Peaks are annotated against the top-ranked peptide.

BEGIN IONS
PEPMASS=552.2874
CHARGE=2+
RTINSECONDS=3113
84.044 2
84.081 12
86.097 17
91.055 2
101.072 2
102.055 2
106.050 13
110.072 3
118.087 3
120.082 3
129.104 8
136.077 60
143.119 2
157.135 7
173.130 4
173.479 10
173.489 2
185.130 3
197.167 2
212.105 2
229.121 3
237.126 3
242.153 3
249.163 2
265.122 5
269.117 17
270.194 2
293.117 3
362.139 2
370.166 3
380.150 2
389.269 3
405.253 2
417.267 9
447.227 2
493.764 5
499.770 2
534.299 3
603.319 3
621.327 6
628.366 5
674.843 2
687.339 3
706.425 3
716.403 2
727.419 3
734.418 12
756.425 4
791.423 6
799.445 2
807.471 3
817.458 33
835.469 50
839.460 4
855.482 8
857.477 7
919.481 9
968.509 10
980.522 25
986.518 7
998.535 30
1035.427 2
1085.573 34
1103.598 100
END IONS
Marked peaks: 106.050 (y1 +S), 269.117 (y2 +Y), 370.166 (y3 +T), 405.253 (b3 +KLY), 534.299 (b4 +E), 621.327 (b5 +S), 734.418 (b6 +L), 835.469 (b7 +T), 998.535 (b8 +Y), 499.770 (b8²⁺), 603.319 (b5-H2O), 716.403 (b6-H2O), 817.458 (b7-H2O), 980.522 (b8-H2O), 706.425 (a6), 807.471 (a7), 237.126 (int(TY-CO)), 265.122 (int(TY)), 293.117 (int(YE)), 362.139 (int(YES-H2O)), 380.150 (int(YES)), 84.044 (imm E-H2O), 84.081 (imm K-NH3), 86.097 (imm L/I), 102.055 (imm E), 136.077 (imm Y)
What it could be:
* KLYESLTYS [confident]
Calculated monoisotopic mass: 1102.5546 Da; Mass error: +5.1 ppm; Backbone bonds with an ion: 6 of 8; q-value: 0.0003; Order not fixed by the main ion series: K1-Y3

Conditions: The sample originates from Homo sapiens. Conditions of this sample: run type: fraction series; strain: SK-N-MC expressing HLA-A*02:01; material: cells; health: Ewing sarcoma; treatment: untreated; extract: HLA class I peptides (bb7.2 immunoprecipitation); fraction: 7. The peptides were analyzed without enzymatic digestion. Measured on Orbitrap Fusion.